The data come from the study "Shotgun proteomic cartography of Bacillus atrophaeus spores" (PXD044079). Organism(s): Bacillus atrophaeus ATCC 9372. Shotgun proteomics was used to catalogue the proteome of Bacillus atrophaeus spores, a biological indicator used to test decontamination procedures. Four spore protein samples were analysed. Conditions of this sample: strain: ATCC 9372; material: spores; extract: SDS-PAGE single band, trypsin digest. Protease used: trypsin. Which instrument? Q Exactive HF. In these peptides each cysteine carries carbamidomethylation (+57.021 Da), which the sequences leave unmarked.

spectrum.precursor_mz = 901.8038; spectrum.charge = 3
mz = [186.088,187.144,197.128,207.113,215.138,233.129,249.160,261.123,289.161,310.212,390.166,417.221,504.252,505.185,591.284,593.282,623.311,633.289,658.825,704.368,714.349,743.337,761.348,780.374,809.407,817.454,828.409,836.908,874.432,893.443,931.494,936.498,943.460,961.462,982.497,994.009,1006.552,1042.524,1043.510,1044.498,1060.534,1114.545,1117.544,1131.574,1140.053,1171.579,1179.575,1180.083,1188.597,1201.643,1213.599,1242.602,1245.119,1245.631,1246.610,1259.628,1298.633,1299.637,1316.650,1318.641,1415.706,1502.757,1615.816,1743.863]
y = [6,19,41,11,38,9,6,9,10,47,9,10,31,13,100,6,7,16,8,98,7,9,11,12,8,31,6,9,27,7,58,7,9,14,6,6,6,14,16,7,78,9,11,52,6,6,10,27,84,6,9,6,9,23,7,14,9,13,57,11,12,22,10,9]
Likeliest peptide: ITIPYEDKQLSVGQAENLLSSQNR, 99%
Formula: C116H191N33O41; Monoisotopic mass: 2702.3875 Da; Precursor mass error: +0.8 ppm
Fragment annotation: internal GQ (186.088), a2 (187.144), b2-H2O (197.128), b2 (215.138), internal PY-CO (233.129), internal PY (261.123), y2 (289.161), b3-H2O (310.212), internal PYE (390.166), y3 (417.221), y4 (504.252), y5 (591.284), internal PYEDK (633.289), y12++ (658.825), y6 (704.368), internal PYEDKQ (761.348), y7 (817.454), y8 (931.494), y17++ (936.498), y18++ (994.009), y9-H2O (1042.524), y9-NH3 (1043.510), y9 (1060.534), y10-NH3 (1114.545), y10 (1131.574), y20++ (1140.053), y21-H2O++ (1179.575), y21-NH3++ (1180.083), y21++ (1188.597), b10 (1201.643), y11-NH3 (1242.602), y22++ (1245.119), y22++ isotope (1245.631), y11 (1259.628), y12-H2O (1298.633), y12-NH3 (1299.637), y12 (1316.650), y13 (1415.706), y14 (1502.757), y15 (1615.816)